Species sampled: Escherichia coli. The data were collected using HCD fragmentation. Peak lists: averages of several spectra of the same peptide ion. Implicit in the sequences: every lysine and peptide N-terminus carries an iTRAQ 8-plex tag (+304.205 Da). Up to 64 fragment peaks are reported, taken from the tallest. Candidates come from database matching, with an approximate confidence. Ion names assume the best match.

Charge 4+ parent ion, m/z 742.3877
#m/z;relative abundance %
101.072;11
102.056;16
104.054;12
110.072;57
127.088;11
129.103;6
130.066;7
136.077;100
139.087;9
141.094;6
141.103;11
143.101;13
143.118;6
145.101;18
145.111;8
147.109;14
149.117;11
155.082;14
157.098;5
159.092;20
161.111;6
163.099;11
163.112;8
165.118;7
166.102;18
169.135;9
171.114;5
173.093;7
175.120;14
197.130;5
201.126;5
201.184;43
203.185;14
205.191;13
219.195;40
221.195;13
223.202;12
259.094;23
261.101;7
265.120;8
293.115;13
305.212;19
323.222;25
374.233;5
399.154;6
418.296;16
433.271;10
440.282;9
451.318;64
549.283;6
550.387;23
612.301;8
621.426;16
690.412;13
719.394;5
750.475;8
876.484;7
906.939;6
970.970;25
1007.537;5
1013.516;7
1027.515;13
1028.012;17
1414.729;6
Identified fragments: y1 at 451.32 | y2 at 550.39 | y3 at 621.43 | y4 at 750.48 | b1 at 418.30 | b4 at 690.41 | b5 at 876.48 | b6 at 1007.54 | b11 at 1414.73 | b15²⁺ at 906.94 | b17²⁺ at 970.97 | b18²⁺ at 1027.52 | y11-H2O²⁺ at 719.39 | internal PG-CO at 127.09 | internal GL-CO at 143.12 | internal PG at 155.08 | internal GL at 171.11 | internal YE-CO at 265.12 | internal YE at 293.12 | internal PGED at 399.15 | immonium E at 102.06 | immonium M at 104.05 | immonium H at 110.07 | immonium Y at 136.08 | immonium W at 159.09 | intact tag at 305.21 | b18²⁺ iso1 at 1028.01
Best match: LSANWMAAAGHPGEDAGLYEAVK
Confidence in the match: almost certain, 99%
Monoisotopic mass: 2965.5218 Da; Bonds covered: 12 of 22; Organism: Escherichia coli; Order not shown by the fragments: S2-N4, A7-H11, P12-D15, A16-G17